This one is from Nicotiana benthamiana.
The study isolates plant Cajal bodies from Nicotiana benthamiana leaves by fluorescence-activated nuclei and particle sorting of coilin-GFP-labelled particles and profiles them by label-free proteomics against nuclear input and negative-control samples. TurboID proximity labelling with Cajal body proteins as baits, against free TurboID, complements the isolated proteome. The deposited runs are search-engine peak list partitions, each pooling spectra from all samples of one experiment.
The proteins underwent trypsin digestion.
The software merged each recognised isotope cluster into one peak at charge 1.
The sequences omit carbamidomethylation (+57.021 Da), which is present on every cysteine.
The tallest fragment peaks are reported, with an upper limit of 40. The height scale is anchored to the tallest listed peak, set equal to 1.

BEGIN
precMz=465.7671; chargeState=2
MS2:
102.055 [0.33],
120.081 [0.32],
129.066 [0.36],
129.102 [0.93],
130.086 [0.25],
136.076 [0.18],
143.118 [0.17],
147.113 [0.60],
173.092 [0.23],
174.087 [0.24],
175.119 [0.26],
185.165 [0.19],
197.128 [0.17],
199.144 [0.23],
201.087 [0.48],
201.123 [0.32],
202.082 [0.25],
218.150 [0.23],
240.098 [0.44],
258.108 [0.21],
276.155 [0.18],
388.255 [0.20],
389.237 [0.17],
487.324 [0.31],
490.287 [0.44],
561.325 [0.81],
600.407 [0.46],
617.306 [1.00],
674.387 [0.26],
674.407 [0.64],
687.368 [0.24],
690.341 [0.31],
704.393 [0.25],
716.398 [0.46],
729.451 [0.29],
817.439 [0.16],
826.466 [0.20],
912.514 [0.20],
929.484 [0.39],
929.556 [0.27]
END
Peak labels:
imm. E 102.055
y1-H2O 129.102
y1-NH3 130.086
y1 147.113
a2 174.087
y2-NH3 201.123
b2 202.082
y2 218.150
y4 388.255
y5 487.324
y6 600.407
y7 729.451
Candidate: NSEIVAVAK
Estimated probability: 99%
Also possible: n/a
Mods: none | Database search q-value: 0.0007 | Observed mass: 929.520 Da | Stretches of unproven order: N1-S2, A6-V7